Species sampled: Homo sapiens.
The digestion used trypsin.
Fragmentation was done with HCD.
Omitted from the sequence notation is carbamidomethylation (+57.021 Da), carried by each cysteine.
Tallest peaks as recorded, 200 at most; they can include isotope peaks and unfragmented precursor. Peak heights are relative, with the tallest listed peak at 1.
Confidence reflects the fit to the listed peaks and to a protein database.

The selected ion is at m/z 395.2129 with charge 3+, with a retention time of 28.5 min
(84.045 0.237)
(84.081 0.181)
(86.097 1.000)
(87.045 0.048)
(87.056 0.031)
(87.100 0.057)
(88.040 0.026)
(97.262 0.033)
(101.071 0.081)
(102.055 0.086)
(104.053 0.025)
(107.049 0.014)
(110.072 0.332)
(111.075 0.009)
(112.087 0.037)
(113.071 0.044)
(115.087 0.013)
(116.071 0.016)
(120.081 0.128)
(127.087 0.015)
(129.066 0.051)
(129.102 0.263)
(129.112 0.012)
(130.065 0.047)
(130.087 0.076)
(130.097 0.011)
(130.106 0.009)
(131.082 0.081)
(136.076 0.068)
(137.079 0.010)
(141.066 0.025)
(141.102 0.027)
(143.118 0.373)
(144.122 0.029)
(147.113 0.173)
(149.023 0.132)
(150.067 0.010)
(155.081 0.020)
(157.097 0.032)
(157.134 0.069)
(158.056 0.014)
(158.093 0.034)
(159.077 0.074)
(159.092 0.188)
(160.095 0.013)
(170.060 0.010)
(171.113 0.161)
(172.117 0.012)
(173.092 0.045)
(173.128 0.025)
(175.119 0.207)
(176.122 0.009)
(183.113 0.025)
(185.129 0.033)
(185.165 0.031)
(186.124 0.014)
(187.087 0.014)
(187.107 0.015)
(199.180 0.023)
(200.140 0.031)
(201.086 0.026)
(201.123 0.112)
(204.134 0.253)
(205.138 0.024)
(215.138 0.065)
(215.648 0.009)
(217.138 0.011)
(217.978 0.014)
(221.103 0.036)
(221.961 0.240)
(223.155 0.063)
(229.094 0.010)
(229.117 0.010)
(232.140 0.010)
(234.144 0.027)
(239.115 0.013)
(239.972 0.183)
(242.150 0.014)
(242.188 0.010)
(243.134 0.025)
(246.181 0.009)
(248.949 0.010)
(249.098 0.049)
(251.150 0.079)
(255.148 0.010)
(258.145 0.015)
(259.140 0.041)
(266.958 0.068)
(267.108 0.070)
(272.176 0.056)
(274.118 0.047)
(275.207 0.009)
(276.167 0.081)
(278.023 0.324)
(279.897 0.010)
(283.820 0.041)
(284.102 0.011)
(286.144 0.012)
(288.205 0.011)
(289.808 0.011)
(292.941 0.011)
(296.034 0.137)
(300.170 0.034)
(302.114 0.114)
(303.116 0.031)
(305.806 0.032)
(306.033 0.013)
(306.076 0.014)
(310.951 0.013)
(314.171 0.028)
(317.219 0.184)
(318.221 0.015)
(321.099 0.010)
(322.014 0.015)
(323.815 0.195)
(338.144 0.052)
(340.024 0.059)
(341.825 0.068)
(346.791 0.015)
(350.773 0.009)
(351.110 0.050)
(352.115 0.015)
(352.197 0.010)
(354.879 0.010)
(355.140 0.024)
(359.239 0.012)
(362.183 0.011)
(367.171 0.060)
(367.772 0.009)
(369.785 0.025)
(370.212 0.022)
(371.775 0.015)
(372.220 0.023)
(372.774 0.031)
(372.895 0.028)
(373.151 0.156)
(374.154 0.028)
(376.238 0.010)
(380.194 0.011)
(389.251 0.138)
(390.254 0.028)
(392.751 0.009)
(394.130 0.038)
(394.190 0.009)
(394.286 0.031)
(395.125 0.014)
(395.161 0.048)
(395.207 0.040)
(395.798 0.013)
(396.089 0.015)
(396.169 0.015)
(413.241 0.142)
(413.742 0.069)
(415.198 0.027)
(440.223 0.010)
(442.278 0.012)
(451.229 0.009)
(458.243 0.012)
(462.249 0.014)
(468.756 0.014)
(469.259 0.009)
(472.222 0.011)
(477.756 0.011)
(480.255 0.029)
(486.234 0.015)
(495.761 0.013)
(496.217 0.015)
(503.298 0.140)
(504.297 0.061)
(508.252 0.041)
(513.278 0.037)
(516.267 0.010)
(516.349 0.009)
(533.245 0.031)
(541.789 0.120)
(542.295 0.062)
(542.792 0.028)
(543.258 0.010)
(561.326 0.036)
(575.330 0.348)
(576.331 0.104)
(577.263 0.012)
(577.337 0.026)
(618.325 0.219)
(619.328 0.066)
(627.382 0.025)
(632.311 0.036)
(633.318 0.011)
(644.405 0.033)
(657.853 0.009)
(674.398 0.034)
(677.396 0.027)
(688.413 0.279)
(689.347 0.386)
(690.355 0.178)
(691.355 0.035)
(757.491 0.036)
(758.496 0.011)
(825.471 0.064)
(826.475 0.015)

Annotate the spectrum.
imm(E-H2O) = 84.045, imm(L/I) = 86.097, imm(L/I) 13C = 87.100, imm(E) = 102.055, imm(H) = 110.072, imm(H) 13C = 111.075, imm(R-NH3) = 112.087, imm(R) = 129.112, a2 = 131.082, b2-H2O = 141.066, y1-NH3 = 158.093, b2 = 159.077, imm(W) = 159.092, imm(W) 13C = 160.095, y1 = 175.119, y1 13C = 176.122, y3-H2O^2 = 186.124, y2-NH3 = 259.140, y2 = 276.167, int(AEH) = 338.144, int(EHL-H2O) = 362.183, y3-NH3 = 372.220, int(EHL) = 380.194, y3 = 389.251, y3 13C = 390.254, y6^2 = 413.241, y6^2 13C = 413.742, int(AEHL) = 451.229, y7-H2O^2 = 468.756, y7-H2O^2 13C = 469.259, y7^2 = 477.756, b5 = 496.217, y8^2 = 513.278, y9^2 = 541.789, y9^2 13C = 542.295, y9^2 13C2 = 542.792, y4 = 575.330, y4 13C = 576.331, y4 13C2 = 577.337, y5 = 688.413, y6 = 825.471, y6 13C = 826.475

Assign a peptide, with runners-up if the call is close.
1) TGAEHLWLTR (confidence 0.99)
Likely interfering peptide: VADWLGK (2+, m/z 394.72): y1 = 147.113, b2 = 171.113, y2 = 204.134, y3 = 317.219, b4 = 472.222, y4 = 503.298, y5 = 618.325